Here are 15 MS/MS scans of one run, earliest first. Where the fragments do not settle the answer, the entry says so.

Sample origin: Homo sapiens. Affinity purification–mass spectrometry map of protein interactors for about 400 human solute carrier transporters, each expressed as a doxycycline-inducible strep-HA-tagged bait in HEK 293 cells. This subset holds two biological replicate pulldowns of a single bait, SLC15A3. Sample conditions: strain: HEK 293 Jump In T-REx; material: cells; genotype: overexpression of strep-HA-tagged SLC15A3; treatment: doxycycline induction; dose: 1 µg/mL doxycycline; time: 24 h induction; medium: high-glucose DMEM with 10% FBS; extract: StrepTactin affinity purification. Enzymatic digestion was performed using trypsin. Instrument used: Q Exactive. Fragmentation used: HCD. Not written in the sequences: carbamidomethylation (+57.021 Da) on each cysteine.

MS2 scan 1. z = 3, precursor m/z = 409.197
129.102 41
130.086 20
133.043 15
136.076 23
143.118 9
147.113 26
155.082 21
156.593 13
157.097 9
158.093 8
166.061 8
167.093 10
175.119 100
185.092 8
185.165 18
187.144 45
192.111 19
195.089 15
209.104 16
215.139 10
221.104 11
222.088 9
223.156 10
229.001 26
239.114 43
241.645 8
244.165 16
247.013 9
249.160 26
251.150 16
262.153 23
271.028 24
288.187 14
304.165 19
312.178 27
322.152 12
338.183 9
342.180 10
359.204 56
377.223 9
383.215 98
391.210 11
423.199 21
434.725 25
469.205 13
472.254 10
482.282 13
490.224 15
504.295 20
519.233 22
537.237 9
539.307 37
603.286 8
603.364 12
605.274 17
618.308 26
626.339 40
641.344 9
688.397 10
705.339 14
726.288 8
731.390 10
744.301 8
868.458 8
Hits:
* THTT[+27.9949]MSGVAHR - moderate
* THT[+27.9949]TMSGVAHR - very low
Precursor neutral mass: 1224.569 Da
Fragment annotation under the best match: 175.119 y1, 312.178 y2, 156.593 y2++, 383.215 y3, 192.111 y3++, 482.282 y4, 241.645 y4++, 539.307 y5, 626.339 y6, 239.114 b2, 469.205 b4, 744.301 b7, 158.093 y1-NH3, 221.104 b2-H2O, 322.152 b3-H2O, 726.288 b7-H2O

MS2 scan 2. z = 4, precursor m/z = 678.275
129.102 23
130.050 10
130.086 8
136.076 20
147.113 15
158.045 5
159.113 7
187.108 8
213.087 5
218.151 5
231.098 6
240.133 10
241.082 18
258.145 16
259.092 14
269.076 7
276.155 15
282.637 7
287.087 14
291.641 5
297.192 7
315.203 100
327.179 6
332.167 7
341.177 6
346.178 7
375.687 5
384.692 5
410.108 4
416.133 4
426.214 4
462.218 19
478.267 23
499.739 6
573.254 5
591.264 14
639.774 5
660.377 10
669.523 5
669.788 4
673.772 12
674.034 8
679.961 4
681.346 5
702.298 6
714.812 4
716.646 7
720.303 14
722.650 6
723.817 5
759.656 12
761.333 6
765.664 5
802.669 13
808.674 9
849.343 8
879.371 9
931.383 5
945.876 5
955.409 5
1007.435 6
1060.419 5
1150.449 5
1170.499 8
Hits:
* EGISIYTSDNYTEEM[+15.9949]GSGDYDSMK selected as M+2 - very low
* EGISIYTSDNYTEEMGSGDYDSM[+15.9949]K selected as M+2 - very low
* TEPSTSASSGCGSDSGYGNSSESLEEK - very low
* EGISIYTSDN[+0.9840]YTEEMGSGDYDSM[+15.9949]K selected as M+1 - very low
Precursor neutral mass: 2709.071 Da (M+2 peak)
Fragment annotation under the best match: 147.113 y1, 129.102 y1-H2O, 130.086 y1-NH3, 136.076 imm(Y)

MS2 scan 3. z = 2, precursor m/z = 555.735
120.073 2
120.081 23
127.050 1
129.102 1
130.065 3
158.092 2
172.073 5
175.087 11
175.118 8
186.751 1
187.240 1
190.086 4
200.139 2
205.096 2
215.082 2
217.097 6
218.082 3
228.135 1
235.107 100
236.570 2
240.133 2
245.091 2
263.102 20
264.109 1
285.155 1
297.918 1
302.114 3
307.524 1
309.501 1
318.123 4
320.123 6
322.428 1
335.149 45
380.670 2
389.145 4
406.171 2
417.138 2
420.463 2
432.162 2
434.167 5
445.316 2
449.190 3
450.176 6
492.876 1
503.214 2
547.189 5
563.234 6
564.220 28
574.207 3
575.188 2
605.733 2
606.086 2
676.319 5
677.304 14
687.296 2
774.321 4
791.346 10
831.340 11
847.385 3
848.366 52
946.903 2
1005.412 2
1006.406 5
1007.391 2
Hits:
* DFGNINN[+0.9840]CR - high
Intensity explained: 79%; Precursor neutral mass: 1109.455 Da
Fragment annotation: 175.118 y1, 335.149 y2, 450.176 y3, 564.220 y4, 677.304 y5, 791.346 y6, 848.366 y7, 263.102 b2, 320.123 b3, 434.167 b4, 158.092 y1-NH3, 318.123 y2-NH3, 432.162 y3-H2O, 547.189 y4-NH3, 774.321 y6-NH3, 831.340 y7-NH3, 245.091 b2-H2O, 302.114 b3-H2O, 417.138 b4-NH3, 235.107 a2, 406.171 a4, 172.073 int. GN, 200.139 int. NI-CO, 205.096 int. FG, 228.135 int. NI, 285.155 int. GNI, 120.081 imm(F)

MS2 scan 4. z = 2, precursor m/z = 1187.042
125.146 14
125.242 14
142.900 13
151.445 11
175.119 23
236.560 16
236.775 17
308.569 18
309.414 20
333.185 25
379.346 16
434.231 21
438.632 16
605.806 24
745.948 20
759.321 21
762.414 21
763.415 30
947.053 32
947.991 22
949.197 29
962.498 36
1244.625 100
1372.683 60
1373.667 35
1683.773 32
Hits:
* AGAEGGAGGADGQ[+0.9840]GAGPGAAESGALTASR selected as M+1 - low
* AGAEGGAGGADGQGAGPGAAESGALTASR selected as M+2 - low
Precursor neutral mass: 2372.069 Da (M+1 peak)
Fragment annotation under the best match: 175.119 y1, 333.185 y3, 434.231 y4, 762.414 y8, 962.498 y10, 1244.625 y14, 1372.683 y16, 763.415 y8 iso1

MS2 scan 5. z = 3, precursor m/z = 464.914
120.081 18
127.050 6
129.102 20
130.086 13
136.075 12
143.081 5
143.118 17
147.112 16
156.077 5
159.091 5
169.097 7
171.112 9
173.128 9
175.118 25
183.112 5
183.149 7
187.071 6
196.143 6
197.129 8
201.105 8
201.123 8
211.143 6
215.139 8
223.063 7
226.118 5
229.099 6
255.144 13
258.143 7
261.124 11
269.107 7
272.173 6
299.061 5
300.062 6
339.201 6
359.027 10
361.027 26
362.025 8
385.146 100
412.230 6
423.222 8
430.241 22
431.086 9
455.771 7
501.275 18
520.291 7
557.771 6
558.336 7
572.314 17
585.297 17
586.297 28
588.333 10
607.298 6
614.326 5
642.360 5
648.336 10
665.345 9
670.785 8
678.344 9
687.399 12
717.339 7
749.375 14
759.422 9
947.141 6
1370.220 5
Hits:
* MHPAGLAAAAAGTPR selected as M+1 - very high
Intensity explained: 20%; Precursor neutral mass: 1391.720 Da (M+1 peak)
Fragment annotation: 175.118 y1, 272.173 y2, 430.241 y4, 501.275 y5, 572.314 y6, 269.107 b2, 607.298 b6, 678.344 b7, 749.375 b8, 255.144 y2-NH3, 412.230 y4-H2O

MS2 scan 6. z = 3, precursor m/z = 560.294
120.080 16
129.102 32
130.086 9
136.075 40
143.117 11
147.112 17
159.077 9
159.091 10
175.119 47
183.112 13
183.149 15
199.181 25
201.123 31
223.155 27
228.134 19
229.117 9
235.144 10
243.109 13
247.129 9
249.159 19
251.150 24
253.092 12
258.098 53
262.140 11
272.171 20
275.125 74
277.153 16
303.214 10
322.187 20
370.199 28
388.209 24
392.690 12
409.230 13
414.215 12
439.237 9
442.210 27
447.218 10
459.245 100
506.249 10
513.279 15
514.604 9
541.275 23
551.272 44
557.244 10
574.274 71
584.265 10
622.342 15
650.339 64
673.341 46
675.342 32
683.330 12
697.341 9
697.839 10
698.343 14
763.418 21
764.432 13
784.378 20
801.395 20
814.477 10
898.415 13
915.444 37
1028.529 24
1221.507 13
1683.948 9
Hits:
* HHIYVLNQVDHFR selected as M+1 - very high
Intensity explained: 65%; Precursor neutral mass: 1677.860 Da (M+1 peak)
Fragment annotation: 175.119 y1, 322.187 y2, 459.245 y3, 574.274 y4, 673.341 y5, 801.395 y6, 915.444 y7, 1028.529 y8, 275.125 b2, 388.209 b3, 551.272 b4, 650.339 b5, 763.418 b6, 439.237 b7++, 557.244 y4-NH3, 784.378 y6-NH3, 392.690 y6-NH3++, 898.415 y7-NH3, 506.249 y8-NH3++, 370.199 b3-H2O, 247.129 a2, 622.342 a5, 223.155 int. HI-CO, 228.134 int. LN, 243.109 int. NQ, 249.159 int. IY-CO, 251.150 int. HI, 253.092 int. DH, 277.153 int. IY, 414.215 int. HIY, 513.279 int. HIYV, 120.080 imm(F), 136.075 imm(Y)

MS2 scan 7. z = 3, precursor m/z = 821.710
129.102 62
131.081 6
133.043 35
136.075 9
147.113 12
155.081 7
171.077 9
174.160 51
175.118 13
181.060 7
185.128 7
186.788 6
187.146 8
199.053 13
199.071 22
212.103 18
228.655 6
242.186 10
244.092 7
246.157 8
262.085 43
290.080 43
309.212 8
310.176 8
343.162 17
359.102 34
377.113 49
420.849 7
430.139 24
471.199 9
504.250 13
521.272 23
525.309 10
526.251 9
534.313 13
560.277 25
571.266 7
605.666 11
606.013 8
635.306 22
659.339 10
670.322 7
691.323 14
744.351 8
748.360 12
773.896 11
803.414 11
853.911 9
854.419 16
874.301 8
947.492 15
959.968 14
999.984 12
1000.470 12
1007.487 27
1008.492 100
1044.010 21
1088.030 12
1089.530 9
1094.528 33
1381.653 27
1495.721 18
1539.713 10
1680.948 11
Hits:
* CESAPGCGVW[+15.9949]QRPVIDNPNYK - very low
Precursor neutral mass: 2462.108 Da
Fragment annotation: 147.113 y1, 310.176 y2, 521.272 y4, 959.968 y16++, 1008.492 y17++, 1044.010 y18++, 290.080 b2, 377.113 b3, 129.102 y1-H2O, 504.250 y4-NH3, 999.984 y17-NH3++, 359.102 b3-H2O, 430.139 b4-H2O, 133.043 a1, 262.085 a2, 155.081 int. PG, 212.103 int. NP, 343.162 int. IDN, 471.199 int. PGCGV, 136.075 imm(Y)

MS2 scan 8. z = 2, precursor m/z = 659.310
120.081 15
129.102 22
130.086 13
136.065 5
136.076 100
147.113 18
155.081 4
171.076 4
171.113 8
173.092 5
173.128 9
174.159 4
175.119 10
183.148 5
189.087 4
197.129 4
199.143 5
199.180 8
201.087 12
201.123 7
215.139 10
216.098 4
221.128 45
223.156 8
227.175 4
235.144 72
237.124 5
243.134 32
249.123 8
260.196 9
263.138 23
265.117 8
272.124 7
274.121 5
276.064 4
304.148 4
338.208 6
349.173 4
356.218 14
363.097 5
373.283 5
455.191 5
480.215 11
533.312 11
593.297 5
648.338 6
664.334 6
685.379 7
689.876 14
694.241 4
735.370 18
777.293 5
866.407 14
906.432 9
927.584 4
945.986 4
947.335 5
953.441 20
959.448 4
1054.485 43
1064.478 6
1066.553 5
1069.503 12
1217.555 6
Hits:
* TFYNQAIMS[+27.9949]SK - very low
* TFYNQAIMSS[+27.9949]K - very low
Precursor neutral mass: 1316.605 Da
Fragment annotation under the best match: 147.113 y1, 349.173 y3, 480.215 y4, 593.297 y5, 664.334 y6, 906.432 y8, 1069.503 y9, 249.123 b2, 129.102 y1-H2O, 130.086 y1-NH3, 221.128 a2, 120.081 imm(F), 136.076 imm(Y)

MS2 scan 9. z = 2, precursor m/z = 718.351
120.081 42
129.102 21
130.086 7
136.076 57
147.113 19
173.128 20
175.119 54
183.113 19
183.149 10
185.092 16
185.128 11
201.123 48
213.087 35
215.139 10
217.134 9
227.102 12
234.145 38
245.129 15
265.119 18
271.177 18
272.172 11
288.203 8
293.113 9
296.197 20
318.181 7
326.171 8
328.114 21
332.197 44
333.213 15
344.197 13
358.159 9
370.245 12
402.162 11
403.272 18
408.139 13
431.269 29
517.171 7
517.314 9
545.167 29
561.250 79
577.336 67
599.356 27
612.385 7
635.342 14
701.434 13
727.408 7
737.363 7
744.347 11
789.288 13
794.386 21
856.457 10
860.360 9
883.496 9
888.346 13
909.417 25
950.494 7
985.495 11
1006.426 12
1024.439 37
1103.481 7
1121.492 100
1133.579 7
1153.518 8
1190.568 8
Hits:
* ISIPDDGCPFVSK selected as M+1 - very high
Intensity explained: 58%; Precursor neutral mass: 1434.687 Da (M+1 peak)
Fragment annotation: 147.113 y1, 234.145 y2, 333.213 y3, 577.336 y5, 737.363 y6, 794.386 y7, 909.417 y8, 1024.439 y9, 1121.492 y10, 561.250 y10++, 201.123 b2, 129.102 y1-H2O, 130.086 y1-NH3, 1006.426 y9-H2O, 1103.481 y10-H2O, 183.113 b2-H2O, 296.197 b3-H2O, 173.128 a2, 185.092 int. PD-CO, 213.087 int. PD, 217.134 int. PF-CO, 245.129 int. PF, 326.171 int. IPD, 328.114 int. PDD, 344.197 int. PFV, 545.167 int. PDDGC, 120.081 imm(F)

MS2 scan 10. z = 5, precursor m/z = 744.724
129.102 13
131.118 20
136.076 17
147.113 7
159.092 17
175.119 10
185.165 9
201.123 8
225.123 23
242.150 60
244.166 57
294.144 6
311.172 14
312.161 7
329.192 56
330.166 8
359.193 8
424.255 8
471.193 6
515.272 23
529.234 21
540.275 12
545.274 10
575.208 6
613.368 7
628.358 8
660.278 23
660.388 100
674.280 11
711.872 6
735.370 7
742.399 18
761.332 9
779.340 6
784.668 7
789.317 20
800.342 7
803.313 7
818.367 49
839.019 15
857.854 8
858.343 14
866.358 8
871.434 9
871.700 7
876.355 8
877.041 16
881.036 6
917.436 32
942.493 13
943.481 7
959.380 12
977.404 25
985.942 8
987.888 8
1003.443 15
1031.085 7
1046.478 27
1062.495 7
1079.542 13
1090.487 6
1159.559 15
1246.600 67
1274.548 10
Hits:
* ERDQMESTLNYEDHCFSGHATMHAENLWPGR selected as M+1 - very high
Intensity explained: 38%; Precursor neutral mass: 3718.584 Da (M+1 peak)
Fragment annotation: 175.119 y1, 329.192 y3, 515.272 y4, 628.358 y5, 742.399 y6, 871.434 y7, 942.493 y8, 1079.542 y9, 540.275 y9++, 985.942 y17++, 784.668 y20+++, 839.019 y21+++, 877.041 y22+++, 529.234 b4, 660.278 b5, 789.317 b6, 876.355 b7, 977.404 b8, 1090.487 b9, 803.313 b20+++, 1031.085 b26+++, 312.161 y3-NH3, 1062.495 y9-NH3, 858.343 b7-H2O, 959.380 b8-H2O, 866.358 b14-NH3++, 136.076 imm(Y), 159.092 imm(W)

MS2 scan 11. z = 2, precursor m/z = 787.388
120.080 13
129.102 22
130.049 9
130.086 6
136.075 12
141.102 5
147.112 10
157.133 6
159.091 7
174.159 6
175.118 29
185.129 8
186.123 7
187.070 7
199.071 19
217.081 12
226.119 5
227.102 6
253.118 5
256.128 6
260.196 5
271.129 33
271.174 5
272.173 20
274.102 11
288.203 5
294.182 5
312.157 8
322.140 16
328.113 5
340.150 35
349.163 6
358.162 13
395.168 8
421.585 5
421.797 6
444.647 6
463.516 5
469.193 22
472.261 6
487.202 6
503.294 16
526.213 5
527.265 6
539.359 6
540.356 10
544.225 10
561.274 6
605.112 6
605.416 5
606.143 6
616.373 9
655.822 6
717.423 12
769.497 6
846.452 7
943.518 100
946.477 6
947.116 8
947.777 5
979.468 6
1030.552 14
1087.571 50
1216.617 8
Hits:
* [+27.9949]-LESEGSPETLTNLR - high
Intensity explained: 59%; Precursor neutral mass: 1572.761 Da
Fragment annotation: 175.118 y1, 288.203 y2, 503.294 y4, 616.373 y5, 717.423 y6, 943.518 y8, 472.261 y8++, 1030.552 y9, 1087.571 y10, 1216.617 y11, 271.129 b2, 358.162 b3, 487.202 b4, 544.225 b5, 271.174 y2-NH3, 253.118 b2-H2O, 340.150 b3-H2O, 469.193 b4-H2O, 526.213 b5-H2O, 187.070 int. EG, 199.071 int. ES-H2O, 217.081 int. ES, 227.102 int. PE, 274.102 int. SEG

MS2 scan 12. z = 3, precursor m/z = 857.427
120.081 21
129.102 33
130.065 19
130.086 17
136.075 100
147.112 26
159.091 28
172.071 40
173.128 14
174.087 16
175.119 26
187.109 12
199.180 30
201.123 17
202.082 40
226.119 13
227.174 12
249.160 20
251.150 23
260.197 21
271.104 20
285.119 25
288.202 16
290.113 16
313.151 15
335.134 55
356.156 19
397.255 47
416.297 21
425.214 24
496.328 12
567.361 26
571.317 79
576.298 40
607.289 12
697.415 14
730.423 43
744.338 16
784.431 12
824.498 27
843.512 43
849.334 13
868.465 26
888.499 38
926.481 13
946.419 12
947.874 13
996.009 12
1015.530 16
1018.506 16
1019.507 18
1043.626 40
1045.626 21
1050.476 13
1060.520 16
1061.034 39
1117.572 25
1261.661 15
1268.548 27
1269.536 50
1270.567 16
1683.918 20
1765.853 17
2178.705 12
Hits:
* GNYIESNRDDCTVSLIYAVHLK selected as M+3 - very high
Intensity explained: 33%; Precursor neutral mass: 2569.259 Da (M+3 peak)
Fragment annotation: 147.112 y1, 260.197 y2, 397.255 y3, 496.328 y4, 567.361 y5, 730.423 y6, 843.512 y7, 1043.626 y9, 996.009 y17++, 1060.520 y18++, 172.071 b2, 335.134 b3, 129.102 y1-H2O, 130.086 y1-NH3, 136.075 imm(Y)

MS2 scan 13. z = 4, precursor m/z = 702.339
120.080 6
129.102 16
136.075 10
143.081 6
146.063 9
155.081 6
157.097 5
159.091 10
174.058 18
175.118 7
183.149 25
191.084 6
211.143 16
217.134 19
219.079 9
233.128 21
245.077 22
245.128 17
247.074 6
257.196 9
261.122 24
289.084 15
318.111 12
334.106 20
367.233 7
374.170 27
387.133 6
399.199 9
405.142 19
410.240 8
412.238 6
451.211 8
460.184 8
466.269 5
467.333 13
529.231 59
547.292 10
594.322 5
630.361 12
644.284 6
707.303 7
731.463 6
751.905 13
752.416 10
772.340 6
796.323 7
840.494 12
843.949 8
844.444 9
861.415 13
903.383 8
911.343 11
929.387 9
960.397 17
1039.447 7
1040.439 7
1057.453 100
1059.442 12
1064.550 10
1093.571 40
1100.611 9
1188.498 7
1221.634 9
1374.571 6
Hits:
* KKPIPFEPYISMDAMPGMQNMHDK selected as M+1 - very high
Intensity explained: 46%; Precursor neutral mass: 2805.327 Da (M+1 peak)
Fragment annotation: 399.199 y3, 644.284 y5, 772.340 y6, 903.383 y7, 960.397 y8, 1057.453 y9, 529.231 y9++, 1188.498 y10, 1374.571 y12, 257.196 b2, 129.102 b2++, 467.333 b4, 840.494 b7, 1100.611 b9, 1039.447 y9-H2O, 1040.439 y9-NH3, 412.238 b7-NH3++, 318.111 int. MDA, 334.106 int. SMD, 374.170 int. PFE, 405.142 int. SMDA, 707.303 int. PYISMD, 120.080 imm(F), 136.075 imm(Y)

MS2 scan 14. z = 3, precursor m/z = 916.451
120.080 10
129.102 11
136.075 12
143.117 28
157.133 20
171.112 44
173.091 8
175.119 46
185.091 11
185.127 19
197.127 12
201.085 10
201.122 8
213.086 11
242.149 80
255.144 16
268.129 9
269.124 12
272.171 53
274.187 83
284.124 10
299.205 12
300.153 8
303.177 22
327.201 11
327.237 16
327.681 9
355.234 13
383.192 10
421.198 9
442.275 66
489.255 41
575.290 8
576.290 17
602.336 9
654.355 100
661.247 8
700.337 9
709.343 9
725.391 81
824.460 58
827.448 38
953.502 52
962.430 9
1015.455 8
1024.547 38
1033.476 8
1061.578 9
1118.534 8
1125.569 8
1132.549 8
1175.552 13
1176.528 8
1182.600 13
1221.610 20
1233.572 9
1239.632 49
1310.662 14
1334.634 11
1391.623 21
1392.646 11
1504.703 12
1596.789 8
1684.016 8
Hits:
* AVALGFEDTEVTTTAGGTAEVAPDAVPR selected as M+2 - high
Intensity explained: 68%; Precursor neutral mass: 2746.331 Da (M+2 peak)
Fragment annotation: 175.119 y1, 272.171 y2, 442.275 y4, 654.355 y6, 327.681 y6++, 725.391 y7, 824.460 y8, 953.502 y9, 1024.547 y10, 1182.600 y12, 1239.632 y13, 1310.662 y14, 171.112 b2, 242.149 b3, 355.234 b4, 1033.476 b10, 1132.549 b11, 1334.634 b13, 255.144 y2-NH3, 1221.610 y13-H2O, 1596.789 y17-NH3, 143.117 a2, 327.237 a4, 157.133 int. AL-CO, 173.091 int. TA, 185.091 int. PD-CO, 185.127 int. AL, 197.127 int. VP, 201.085 int. AE, 201.122 int. VT, 213.086 int. PD, 284.124 int. APD, 300.153 int. AEV, 383.192 int. VAPD, 120.080 imm(F)

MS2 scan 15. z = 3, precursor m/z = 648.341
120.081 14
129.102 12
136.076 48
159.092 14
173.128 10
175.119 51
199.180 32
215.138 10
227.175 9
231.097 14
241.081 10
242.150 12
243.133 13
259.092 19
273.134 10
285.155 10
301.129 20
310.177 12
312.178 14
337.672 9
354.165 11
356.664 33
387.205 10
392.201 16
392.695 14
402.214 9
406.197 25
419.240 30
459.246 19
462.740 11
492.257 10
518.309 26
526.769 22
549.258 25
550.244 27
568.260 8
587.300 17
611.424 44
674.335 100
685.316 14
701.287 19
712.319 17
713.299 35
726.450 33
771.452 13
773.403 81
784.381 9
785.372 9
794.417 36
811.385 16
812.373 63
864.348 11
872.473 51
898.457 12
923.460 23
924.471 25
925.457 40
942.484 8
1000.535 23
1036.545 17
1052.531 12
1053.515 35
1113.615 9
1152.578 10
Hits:
* QPGFHYVLQVVSQFHR selected as M+1 - very high
Intensity explained: 63%; Precursor neutral mass: 1942.001 Da (M+1 peak)
Fragment annotation: 175.119 y1, 312.178 y2, 459.246 y3, 587.300 y4, 674.335 y5, 337.672 y5++, 773.403 y6, 387.205 y6++, 872.473 y7, 1000.535 y8, 1113.615 y9, 942.484 b8, 492.257 y8-NH3++, 549.258 b5-H2O, 550.244 b5-NH3, 712.319 b6-H2O, 713.299 b6-NH3, 356.664 b6-H2O++, 811.385 b7-H2O, 812.373 b7-NH3, 406.197 b7-H2O++, 924.471 b8-H2O, 925.457 b8-NH3, 462.740 b8-H2O++, 1052.531 b9-H2O, 1053.515 b9-NH3, 526.769 b9-H2O++, 1152.578 b10-NH3, 242.150 int. LQ, 273.134 int. HY-CO, 301.129 int. HY, 120.081 imm(F), 136.076 imm(Y)